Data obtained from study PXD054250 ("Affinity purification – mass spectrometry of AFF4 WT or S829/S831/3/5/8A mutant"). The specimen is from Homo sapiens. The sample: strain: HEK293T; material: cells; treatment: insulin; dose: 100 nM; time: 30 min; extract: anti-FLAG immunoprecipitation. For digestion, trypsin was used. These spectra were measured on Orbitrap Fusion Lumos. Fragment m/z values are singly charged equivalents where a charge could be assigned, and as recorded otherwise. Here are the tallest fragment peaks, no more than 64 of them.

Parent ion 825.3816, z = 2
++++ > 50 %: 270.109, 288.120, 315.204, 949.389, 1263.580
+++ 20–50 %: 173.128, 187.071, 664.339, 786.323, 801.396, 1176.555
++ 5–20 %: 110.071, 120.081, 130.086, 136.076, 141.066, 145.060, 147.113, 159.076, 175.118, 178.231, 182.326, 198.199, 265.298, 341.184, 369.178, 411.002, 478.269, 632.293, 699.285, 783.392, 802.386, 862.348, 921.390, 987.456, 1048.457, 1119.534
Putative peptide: GETVSGGNFHGEYPAK
How sure: 99%
PTMs: none | Formula: C72H104N20O25 | Theoretical neutral mass: 1648.7481 Da | Share of listed intensity explained: 68% | Bonds covered: 10 of 15 | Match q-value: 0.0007 | Species: Homo sapiens | Neutral mass: 1648.749 Da
Assignments:
- imm H, 110.07
- imm F, 120.08
- y1-NH3, 130.09
- imm Y, 136.08
- int(SG), 145.06
- y1, 147.11
- a2, 159.08
- b2, 187.07
- b3-H2O, 270.11
- b3, 288.12
- y3, 315.20
- b4-H2O, 369.18
- y4, 478.27
- y12++, 632.29
- y6, 664.34
- y7-H2O, 783.39
- y7, 801.40
- y10, 1119.53
- y11, 1176.56
- y12, 1263.58